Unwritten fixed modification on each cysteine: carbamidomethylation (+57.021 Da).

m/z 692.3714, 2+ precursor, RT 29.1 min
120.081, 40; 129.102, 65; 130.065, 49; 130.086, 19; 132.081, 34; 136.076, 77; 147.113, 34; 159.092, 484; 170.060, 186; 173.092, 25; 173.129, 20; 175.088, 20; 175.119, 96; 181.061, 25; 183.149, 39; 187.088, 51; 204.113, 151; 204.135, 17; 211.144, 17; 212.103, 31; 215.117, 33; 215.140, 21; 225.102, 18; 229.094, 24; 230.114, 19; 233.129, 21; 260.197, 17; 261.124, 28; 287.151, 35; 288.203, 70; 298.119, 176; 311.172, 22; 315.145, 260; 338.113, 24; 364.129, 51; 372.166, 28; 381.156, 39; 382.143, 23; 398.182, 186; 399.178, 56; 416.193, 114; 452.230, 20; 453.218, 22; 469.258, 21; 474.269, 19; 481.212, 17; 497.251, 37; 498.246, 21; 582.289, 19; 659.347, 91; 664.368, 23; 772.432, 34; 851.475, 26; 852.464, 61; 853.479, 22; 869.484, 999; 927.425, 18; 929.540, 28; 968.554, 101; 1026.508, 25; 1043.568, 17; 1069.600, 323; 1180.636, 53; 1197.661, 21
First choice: WQTVPIGQGEIR 99%
Chemical formula: C62H98N18O18
Calculated mass: 1382.7306 Da
Share of listed intensity explained: 70%
Backbone bonds with an ion: 9 of 11
Order not fixed by the main ion series: G7-Q8, G9-E10
Labelled peaks: 869.484 y8, 159.092 immonium W, 1069.600 y10, 315.145 b2, 398.182 b3-H2O, 298.119 b2-NH3, 416.193 b3, 968.554 y9, 175.119 y1, 659.347 y6, 288.203 y2, 852.464 y8-NH3, 1180.636 y11-NH3, 183.149 int(PI-CO), 497.251 b4-H2O, 287.151 a2, 772.432 y7, 212.103 int(QT-H2O), 851.475 y8-H2O, 1197.661 y11, 582.289 int(PIGQGE), 474.269 y4, 230.114 int(QT), 211.144 int(PI)

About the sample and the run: The proteins were cleaved with trypsin. Instrument: Q Exactive HF, HCD.